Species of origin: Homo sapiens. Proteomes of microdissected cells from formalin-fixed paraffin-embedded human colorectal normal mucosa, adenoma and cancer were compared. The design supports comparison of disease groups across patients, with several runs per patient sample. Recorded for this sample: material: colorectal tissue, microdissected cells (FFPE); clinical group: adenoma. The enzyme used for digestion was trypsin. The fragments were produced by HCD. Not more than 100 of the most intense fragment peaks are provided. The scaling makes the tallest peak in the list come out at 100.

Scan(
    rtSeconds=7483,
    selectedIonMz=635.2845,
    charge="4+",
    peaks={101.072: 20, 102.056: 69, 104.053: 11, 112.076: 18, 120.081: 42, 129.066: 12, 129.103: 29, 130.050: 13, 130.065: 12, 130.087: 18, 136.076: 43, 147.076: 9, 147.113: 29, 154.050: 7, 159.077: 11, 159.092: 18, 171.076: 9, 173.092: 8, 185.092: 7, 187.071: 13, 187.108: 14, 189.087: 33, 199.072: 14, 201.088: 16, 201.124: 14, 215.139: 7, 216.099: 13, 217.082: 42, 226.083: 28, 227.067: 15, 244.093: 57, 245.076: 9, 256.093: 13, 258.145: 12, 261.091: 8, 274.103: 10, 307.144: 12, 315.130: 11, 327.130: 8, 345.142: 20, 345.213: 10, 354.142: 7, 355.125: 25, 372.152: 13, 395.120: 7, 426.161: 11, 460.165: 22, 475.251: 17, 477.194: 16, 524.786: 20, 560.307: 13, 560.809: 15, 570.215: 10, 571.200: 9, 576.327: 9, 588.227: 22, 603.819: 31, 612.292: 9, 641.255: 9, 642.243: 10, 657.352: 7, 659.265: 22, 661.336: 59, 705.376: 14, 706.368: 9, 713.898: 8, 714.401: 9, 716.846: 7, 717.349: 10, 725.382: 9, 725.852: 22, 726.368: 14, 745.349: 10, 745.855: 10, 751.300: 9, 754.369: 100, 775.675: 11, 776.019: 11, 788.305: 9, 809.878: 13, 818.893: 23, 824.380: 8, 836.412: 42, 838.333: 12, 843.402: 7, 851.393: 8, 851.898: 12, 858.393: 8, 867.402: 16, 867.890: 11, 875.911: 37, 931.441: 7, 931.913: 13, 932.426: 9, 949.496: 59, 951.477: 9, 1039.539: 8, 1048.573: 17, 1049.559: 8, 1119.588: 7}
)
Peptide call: SEQDQAENEGEDSAVLMERLC[+57.0215]K (0.99)
Molecular formula: C100H164N30O43S2; Calculated mass: 2537.1010 Da; Error: +3.1 ppm; Cleavages seen: 19 of 21; Observed mass: 2537.109 Da; Residues whose order the peaks leave open: S1-E2, R19-L20
Peak assignments:
147.11  y1
307.14  y2
576.33  y4
705.38  y5
836.41  y6
949.50  y7
475.25  y7^2+
1048.57  y8
524.79  y8^2+
1119.59  y9
560.31  y9^2+
603.82  y10^2+
661.34  y11^2+
725.85  y12^2+
754.37  y13^2+
818.89  y14^2+
875.91  y15^2+
217.08  b2
345.14  b3
460.17  b4
588.23  b5
659.27  b6
788.31  b7
129.10  y1-H2O
130.09  y1-NH3
716.85  y12-H2O^2+
717.35  y12-NH3^2+
745.86  y13-NH3^2+
809.88  y14-H2O^2+
867.40  y15-NH3^2+
931.91  y16-NH3^2+
199.07  b2-H2O
327.13  b3-H2O
570.22  b5-H2O
571.20  b5-NH3
641.26  b6-H2O
642.24  b6-NH3
189.09  a2
159.08  int. SA
173.09  int. AE-CO
187.07  int. EG
201.09  int. AE
216.10  int. QD-CO
227.07  int. ED-H2O
244.09  int. QD
245.08  int. ED
256.09  int. DSA-H2O
258.15  int. SAV
261.09  int. ME
274.10  int. DSA
315.13  int. DQA
372.15  int. QDQ
101.07  Imm-Q
102.06  Imm-E
104.05  Imm-M
560.81  y9^2+ 13C